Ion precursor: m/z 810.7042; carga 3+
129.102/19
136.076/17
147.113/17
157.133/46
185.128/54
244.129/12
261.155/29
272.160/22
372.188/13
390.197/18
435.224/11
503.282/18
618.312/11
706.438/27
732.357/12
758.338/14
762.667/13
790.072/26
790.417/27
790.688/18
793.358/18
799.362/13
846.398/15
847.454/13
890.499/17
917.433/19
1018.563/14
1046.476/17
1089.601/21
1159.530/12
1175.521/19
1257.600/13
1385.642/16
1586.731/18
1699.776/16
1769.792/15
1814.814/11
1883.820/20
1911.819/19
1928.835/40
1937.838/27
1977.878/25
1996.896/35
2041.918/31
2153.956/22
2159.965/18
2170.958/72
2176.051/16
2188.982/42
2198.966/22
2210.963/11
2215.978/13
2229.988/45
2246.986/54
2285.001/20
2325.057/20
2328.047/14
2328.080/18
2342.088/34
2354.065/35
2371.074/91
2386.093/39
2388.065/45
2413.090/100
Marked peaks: -
Shortlist: unidentified

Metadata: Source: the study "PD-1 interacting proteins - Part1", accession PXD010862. In terms of species, the sample is from Mus musculus. The sample: material: CD4+ effector T cells; extract: Strep-Tactin affinity purification of PD-1 complexes. Protease: trypsin. Instrument = Orbitrap Fusion Lumos. Fragment peaks have been charge-reduced to 1+ wherever their charge could be determined.